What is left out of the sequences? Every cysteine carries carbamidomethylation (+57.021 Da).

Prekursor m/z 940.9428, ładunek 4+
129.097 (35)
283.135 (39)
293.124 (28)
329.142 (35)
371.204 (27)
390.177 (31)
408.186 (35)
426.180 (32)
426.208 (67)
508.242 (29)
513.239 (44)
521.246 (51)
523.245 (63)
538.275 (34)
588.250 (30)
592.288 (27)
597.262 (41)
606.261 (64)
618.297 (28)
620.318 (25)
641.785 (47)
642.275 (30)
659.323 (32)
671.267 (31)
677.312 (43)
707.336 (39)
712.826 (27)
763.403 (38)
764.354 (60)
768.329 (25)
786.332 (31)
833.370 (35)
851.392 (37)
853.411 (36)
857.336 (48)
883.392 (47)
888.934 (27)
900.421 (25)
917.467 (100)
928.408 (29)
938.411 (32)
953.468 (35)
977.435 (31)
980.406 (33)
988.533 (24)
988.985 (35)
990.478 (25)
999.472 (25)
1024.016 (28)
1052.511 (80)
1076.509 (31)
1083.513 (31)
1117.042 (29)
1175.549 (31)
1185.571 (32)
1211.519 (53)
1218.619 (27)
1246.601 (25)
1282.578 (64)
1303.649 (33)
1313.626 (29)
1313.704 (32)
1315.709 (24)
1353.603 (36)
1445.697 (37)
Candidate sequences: none found

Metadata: The sample comes from Homo sapiens. Sample details: strain: induced pluripotent stem cell line 606A1, passage 46; material: cell lysate. Cleaved with trypsin. The data come from TripleTOF 5600.